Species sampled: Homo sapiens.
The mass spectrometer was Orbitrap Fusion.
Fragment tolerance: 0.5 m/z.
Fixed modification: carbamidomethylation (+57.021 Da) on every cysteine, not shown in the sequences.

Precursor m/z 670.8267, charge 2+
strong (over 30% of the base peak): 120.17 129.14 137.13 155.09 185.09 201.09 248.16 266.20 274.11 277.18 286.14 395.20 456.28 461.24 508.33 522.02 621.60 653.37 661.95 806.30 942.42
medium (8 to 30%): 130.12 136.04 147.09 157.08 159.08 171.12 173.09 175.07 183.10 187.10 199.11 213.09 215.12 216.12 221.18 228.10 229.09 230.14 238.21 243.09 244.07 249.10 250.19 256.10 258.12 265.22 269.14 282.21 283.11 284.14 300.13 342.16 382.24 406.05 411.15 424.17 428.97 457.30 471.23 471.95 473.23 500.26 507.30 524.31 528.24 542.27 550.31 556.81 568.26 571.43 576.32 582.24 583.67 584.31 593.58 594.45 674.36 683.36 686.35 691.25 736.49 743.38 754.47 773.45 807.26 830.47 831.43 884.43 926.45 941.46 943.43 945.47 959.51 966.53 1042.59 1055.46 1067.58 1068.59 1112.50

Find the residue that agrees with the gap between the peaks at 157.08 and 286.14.
The spacing comes out at 129.06. That corresponds to glutamate (E), residue mass 129.04.

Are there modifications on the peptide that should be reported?
Yes. Modification(s): a heavy SILAC label on K5 and a heavy SILAC label on R11.

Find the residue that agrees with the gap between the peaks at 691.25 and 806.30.
Difference 115.05, in line with aspartate (D) (residue mass 115.03).

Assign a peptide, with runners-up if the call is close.
VGELK[+8.0142]DDDFER[+10.0083] (confident)

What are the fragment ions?
942.42 (y7) | 806.30 (y6) | 185.09 (y1) | 286.14 (b3) | 621.60 (y10^2+) | 129.14 (a2) | 120.17 (Imm-F) | 661.95 (parent-H2O^2+) | 461.24 (y3) | 471.95 (y7^2+) | 807.26 (y6 M+1) | 157.08 (b2) | 691.25 (y5) | 576.32 (y4) | 1055.46 (y8) | 528.24 (y8^2+) | 258.12 (a3) | 943.43 (y7 M+1)

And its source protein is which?
Dual specificity mitogen-activated protein kinase kinase 2 (MAP2K2, P36507), residues 64 to 74.

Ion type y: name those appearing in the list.
y1, y3, y4, y5, y6, y7, y8 and y10.